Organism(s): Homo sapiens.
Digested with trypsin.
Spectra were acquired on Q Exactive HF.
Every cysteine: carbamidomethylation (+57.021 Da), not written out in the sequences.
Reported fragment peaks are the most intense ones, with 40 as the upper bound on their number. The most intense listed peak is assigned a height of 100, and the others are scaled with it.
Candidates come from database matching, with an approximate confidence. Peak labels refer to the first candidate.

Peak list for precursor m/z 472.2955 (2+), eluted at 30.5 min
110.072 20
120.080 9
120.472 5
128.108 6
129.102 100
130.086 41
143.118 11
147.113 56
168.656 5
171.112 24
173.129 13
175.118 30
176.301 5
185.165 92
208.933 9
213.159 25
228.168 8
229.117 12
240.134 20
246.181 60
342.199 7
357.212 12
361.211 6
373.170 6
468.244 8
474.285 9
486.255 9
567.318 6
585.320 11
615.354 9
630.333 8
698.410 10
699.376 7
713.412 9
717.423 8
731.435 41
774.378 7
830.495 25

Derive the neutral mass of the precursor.
942.576 Da, obtained as 2 × (m/z − 1.00728).

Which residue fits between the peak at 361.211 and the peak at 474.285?
It works out to 113.074, which fits leucine or isoleucine (L/I) (residue mass 113.084).

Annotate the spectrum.
147.113 = y1 +K; 246.181 = y2 +V; 361.211 = y3 +D; 474.285 = y4 +L; 731.435 = y6 +EK; 830.495 = y7 +V; 213.159 = b2 +LV; 342.199 = b3 +E; 698.410 = b6 +KLD; 129.102 = y1-18; 130.086 = y1-17; 713.412 = y6-18; 357.212 = y6-18^2; 185.165 = a2; 229.117 = VE internal; 486.255 = EKLD internal

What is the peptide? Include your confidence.
LVEKLDVK, secure